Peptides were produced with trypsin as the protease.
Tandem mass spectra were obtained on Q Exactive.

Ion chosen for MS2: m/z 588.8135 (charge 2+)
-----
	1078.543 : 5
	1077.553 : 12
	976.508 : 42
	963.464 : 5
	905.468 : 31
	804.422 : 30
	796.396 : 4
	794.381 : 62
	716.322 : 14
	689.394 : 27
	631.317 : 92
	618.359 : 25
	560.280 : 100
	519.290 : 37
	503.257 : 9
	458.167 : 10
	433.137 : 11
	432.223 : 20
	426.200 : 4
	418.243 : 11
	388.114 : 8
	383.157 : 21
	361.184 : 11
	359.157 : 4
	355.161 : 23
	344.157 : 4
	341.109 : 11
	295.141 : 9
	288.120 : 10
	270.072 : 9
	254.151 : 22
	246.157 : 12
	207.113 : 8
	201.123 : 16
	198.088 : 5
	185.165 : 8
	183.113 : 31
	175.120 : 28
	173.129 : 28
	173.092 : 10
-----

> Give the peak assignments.
175.120: y1 +R
246.157: y2 +A
418.243: y4 +TA
519.290: y5 +T
618.359: y6 +V
689.394: y7 +A
804.422: y8 +D
905.468: y9 +T
976.508: y10 +A
1077.553: y11 +T
201.123: b2 +VT
183.113: b2-18
254.151: b3-18
173.129: a2
173.092: int. TA
288.120: int. ATD
359.157: int. ATDA

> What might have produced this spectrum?
VTATDAVTTAAR (prob. 99%)

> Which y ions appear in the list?
y1, y2, y4, y5, y6, y7, y8, y9, y10 and y11.

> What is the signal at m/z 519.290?
m/z 519.290, ion y5, the last 5 residues (TTAAR), charge 1+.

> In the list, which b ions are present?
b2.